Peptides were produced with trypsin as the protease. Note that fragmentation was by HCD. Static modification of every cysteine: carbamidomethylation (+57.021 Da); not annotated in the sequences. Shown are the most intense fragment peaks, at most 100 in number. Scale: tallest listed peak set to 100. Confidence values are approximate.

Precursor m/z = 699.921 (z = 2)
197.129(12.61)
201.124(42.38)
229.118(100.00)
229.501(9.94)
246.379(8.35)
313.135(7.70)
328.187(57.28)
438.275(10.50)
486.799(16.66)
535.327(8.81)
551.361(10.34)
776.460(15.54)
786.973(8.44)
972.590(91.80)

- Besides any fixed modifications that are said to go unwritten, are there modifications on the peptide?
  No modifications to list.

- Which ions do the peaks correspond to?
  535.327: y4
776.460: y6
438.275: y7^2
972.590: y8
486.799: y8^2
229.118: b2
328.187: b3
201.124: a2
197.129: internal VP
551.361: internal PVLQL

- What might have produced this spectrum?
  - DLVVPVLQLFQK, very high